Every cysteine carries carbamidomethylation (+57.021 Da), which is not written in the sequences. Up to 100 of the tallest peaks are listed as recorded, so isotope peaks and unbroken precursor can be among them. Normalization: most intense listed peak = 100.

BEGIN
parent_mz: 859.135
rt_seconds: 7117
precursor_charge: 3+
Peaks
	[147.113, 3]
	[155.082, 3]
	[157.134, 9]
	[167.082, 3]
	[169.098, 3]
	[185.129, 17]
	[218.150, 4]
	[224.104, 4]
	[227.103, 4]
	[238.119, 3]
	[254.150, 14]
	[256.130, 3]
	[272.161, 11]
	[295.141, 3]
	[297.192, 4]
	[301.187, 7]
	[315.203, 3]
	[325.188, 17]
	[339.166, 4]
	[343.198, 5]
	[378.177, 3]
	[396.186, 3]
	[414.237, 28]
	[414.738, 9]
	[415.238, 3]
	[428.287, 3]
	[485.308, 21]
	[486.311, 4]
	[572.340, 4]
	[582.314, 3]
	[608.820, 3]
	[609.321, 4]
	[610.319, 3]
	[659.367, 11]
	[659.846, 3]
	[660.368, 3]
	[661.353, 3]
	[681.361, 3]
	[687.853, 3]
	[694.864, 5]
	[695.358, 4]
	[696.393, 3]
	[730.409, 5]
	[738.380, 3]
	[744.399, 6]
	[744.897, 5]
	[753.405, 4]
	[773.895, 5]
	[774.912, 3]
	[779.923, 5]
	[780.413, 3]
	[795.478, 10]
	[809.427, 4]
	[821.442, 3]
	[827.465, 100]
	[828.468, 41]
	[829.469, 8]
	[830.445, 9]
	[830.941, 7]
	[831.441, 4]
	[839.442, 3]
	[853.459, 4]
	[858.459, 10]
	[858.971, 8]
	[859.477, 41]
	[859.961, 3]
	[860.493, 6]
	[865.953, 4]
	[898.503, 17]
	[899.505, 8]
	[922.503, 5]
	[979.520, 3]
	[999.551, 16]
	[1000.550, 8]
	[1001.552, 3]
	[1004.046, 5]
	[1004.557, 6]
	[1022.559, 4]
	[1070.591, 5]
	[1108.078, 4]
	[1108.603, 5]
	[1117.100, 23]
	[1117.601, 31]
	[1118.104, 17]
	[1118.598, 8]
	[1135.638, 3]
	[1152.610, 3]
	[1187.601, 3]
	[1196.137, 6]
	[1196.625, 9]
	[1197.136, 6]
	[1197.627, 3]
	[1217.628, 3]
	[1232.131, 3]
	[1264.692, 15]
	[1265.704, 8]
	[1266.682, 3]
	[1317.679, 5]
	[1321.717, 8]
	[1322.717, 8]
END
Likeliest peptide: IASAPEPRVTLEGPSATAPASSPGLAK
Estimated confidence: confident, 99%
Close rivals: none
Modifications: none
Organism: Homo sapiens
Stretches of unproven order: I1-A2, P5-E6, P7-T10, P14-S15, P23-L25
Peak annotations:
y1+ 147.113
int(GP) 155.082
a2+ 157.134
int(AP) 169.098
b2+ 185.129
y2+ 218.150
int(PE) 227.103
int(SAP-H2O) 238.119
b3-H2O+ 254.150
int(SAP) 256.130
b3+ 272.161
a4+ 315.203
b4-H2O+ 325.188
b4+ 343.198
y9++ 414.237
y9++ 13C 414.738
y9++ 13C2 415.238
y5+ 485.308
y5+ 13C 486.311
y6+ 572.340
y7+ 659.367
y7+ 13C 660.368
b13++ 661.353
y8+ 730.409
b15-H2O++ 744.399
b15-H2O++ 13C 744.897
b15++ 753.405
b16-H2O++ 779.923
b16-NH3++ 780.413
y9+ 827.465
y9+ 13C 828.468
y9+ 13C2 829.469
b17-H2O++ 830.445
b17-H2O++ 13C 830.941
b17-H2O++ 13C2 831.441
b17++ 839.442
precursor-NH3+++ 853.459
b18-H2O++ 865.953
y10+ 898.503
y10+ 13C 899.505
y11+ 999.551
y11+ 13C 1000.550
y11+ 13C2 1001.552
y21++ 1004.046
b10+ 1022.559
y12+ 1070.591
y23-H2O++ 1108.078
y23-NH3++ 1108.603
y23++ 1117.100
y23++ 13C 1117.601
y23++ 13C2 1118.104
y23++ 13C3 1118.598
b11+ 1135.638
y24++ 1152.610
y25-NH3++ 1187.601
y25++ 1196.137
b12+ 1264.692
b12+ 13C 1265.704
b13+ 1321.717
b13+ 13C 1322.717

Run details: Species of origin: Homo sapiens. Conditions of this sample: material: colorectal tissue, microdissected cells (FFPE); clinical group: cancer. Peptides were produced with trypsin as the protease. Ions fragmented via HCD.